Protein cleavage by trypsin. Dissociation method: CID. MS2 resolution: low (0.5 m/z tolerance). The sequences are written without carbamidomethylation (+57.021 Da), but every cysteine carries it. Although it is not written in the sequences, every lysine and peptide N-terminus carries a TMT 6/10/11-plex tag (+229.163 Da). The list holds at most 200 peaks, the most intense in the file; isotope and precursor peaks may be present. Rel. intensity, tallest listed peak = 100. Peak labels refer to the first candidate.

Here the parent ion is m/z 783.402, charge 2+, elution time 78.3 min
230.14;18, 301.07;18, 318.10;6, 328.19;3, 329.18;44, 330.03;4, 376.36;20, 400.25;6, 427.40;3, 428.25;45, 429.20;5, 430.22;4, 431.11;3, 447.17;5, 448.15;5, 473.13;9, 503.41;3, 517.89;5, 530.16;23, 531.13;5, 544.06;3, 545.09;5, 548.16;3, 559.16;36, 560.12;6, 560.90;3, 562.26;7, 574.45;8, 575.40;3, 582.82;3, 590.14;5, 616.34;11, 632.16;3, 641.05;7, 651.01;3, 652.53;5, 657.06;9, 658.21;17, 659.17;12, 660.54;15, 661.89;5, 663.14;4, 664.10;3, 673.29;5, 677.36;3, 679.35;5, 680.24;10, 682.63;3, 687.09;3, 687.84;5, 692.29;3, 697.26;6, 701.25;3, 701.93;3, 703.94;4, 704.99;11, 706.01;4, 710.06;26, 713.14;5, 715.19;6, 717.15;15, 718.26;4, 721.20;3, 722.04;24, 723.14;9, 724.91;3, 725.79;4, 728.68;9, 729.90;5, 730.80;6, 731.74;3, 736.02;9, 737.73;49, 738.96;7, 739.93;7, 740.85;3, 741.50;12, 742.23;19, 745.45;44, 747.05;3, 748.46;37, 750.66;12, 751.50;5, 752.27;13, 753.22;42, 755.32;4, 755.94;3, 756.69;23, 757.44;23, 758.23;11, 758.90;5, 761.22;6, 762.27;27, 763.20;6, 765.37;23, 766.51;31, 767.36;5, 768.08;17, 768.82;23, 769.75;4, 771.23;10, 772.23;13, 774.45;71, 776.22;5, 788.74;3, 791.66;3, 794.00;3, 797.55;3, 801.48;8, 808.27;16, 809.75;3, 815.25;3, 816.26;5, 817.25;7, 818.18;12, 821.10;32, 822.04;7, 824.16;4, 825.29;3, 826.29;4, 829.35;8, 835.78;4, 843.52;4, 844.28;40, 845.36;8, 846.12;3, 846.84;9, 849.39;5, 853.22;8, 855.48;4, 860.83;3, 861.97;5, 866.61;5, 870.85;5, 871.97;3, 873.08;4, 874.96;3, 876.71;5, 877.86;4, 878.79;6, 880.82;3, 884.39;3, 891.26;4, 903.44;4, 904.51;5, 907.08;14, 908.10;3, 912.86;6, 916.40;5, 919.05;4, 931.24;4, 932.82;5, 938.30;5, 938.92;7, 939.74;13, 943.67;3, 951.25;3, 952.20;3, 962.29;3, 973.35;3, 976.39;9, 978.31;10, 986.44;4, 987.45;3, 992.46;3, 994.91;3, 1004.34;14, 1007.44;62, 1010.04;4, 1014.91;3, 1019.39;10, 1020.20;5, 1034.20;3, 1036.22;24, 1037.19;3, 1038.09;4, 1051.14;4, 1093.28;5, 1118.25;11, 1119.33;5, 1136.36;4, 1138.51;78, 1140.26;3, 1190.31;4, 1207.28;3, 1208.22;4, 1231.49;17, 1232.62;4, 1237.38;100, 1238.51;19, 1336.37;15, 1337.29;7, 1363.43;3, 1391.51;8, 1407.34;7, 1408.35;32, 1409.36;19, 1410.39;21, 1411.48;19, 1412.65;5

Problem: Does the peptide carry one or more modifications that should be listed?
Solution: None.

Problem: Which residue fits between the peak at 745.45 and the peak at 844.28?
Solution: Observed difference: 98.83. Matching residue: valine (V). Residue mass: 99.07.

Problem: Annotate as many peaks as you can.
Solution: y9 at 1237.38; y8 at 1138.51; parent-H2O++ at 774.45; y7 at 1007.44; b2 at 428.25; b4 at 745.45; b1 at 329.18; b5 at 844.28; b3 at 559.16; y6 at 821.10; y5 at 722.04; y9 M+1 at 1238.51; a1 at 301.07; b8 at 1231.49; b6 at 1004.34; y5 M+1 at 723.14; b9 at 1391.51; b5 M+1 at 845.36; y4 at 562.26; y6 M+1 at 822.04; b3 M+1 at 560.12; a2 at 400.25; y3 at 448.15; b2 M+1 at 429.20; b8 M+1 at 1232.62; b6-H2O at 986.44

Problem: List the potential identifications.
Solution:
1) VVMWVCNLCR (very high, 99%)

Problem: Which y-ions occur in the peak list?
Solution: y3, y4, y5, y6, y7, y8 and y9.

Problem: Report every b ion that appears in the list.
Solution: b1, b2, b3, b4, b5, b6, b8 and b9.

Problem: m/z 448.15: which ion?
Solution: You are looking at y3 at m/z 448.15, which corresponds to the last 3 residues (LCR), charge 1+.

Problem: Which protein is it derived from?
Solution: Regulating synaptic membrane exocytosis protein 1 (Rims1, Q99NE5), residues 180 to 189 (other genes whose proteins hold it: 2).